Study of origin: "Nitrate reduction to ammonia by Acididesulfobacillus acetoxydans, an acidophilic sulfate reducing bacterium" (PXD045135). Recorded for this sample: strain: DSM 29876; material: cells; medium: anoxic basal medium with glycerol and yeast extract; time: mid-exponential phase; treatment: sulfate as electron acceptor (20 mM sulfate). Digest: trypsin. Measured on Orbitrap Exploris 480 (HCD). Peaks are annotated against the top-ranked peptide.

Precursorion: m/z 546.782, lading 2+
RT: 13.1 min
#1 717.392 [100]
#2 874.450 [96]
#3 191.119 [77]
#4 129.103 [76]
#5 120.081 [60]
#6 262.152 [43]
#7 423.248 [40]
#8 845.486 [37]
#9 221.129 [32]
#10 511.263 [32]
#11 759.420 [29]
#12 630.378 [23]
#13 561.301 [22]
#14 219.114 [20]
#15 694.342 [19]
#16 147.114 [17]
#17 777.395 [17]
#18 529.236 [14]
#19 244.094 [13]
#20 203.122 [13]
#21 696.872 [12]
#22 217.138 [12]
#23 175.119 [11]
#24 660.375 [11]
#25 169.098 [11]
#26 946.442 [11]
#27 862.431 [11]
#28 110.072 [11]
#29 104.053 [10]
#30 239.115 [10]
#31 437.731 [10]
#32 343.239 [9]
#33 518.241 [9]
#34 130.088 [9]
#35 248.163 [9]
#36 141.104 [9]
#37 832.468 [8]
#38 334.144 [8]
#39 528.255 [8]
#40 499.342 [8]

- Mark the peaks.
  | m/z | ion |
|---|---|
| 104.053 | M immonium |
| 120.081 | F immonium |
| 129.103 | y1-H2O |
| 130.088 | y1-NH3 |
| 147.114 | y1 |
| 191.119 | a2 |
| 219.114 | b2 |
| 334.144 | b3 |
| 343.239 | y3 |
| 437.731 | y7++ |
| 499.342 | y4 |
| 511.263 | y8++ |
| 630.378 | y5 |
| 759.420 | y6 |
| 874.450 | y7 |
| 946.442 | b8 |

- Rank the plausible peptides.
  AFDEMRPVK
Probability: 0.99
Other candidates: none
Probable second peptide in the scan: TFKGVLADSR (2+), giving y1 175.119, y2 262.152, y5 561.301, y6 660.375, y7 717.392, y8 845.486